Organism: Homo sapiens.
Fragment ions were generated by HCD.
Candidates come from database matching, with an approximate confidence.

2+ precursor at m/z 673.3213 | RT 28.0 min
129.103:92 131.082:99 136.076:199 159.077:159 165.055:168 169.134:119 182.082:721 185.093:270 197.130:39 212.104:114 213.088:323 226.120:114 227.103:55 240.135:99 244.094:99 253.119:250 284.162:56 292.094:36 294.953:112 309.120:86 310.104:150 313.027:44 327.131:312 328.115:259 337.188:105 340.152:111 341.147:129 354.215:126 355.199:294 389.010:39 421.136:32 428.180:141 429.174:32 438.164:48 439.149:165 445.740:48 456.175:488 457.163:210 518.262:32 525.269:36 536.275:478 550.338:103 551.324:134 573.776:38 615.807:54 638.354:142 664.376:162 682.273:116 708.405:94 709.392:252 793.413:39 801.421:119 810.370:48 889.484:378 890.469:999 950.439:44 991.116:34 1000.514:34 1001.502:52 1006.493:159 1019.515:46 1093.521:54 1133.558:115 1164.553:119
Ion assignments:
131.082 SA-CO internal
136.076 immonium Y
159.077 SA internal
169.134 PV-CO internal
182.082 y(1)
185.093 a(2)
197.130 PV internal
212.104 PN internal
213.088 b(2)
227.103 EP internal
244.094 NE internal
253.119 y(2)
284.162 PVS internal
309.120 b(3)-H2O
310.104 b(3)-NH3
327.131 b(3)
340.152 y(3)
341.147 PNE internal
355.199 PQ(+0.98)K internal
428.180 a(4)
438.164 b(4)-H2O
439.149 b(4)-NH3
445.740 y(8)++
456.175 b(4)
518.262 y(5)-H2O
536.275 y(5)
551.324 PQ(+0.98)KPV internal
573.776 b(11)-H2O++
615.807 y(11)++
638.354 PQ(+0.98)KPVS internal
664.376 y(6)
682.273 b(6)
793.413 y(7)
810.370 b(7)
890.469 y(8)
1001.502 y(9)-H2O
1006.493 b(9)
1019.515 y(9)
1093.521 b(10)
1133.558 y(10)
1164.553 b(11)
Candidate peptides: {"DPNEPQ(+0.98)KPVSAY": 0.99}
Mods: deamidation on Q6 | Chemical formula: C59H88N14O22 | Calculated monoisotopic mass: 1344.6198 Da | Mass error: +6.2 ppm | Bond coverage: 10 of 11 | Residues whose order the peaks leave open: P8-V9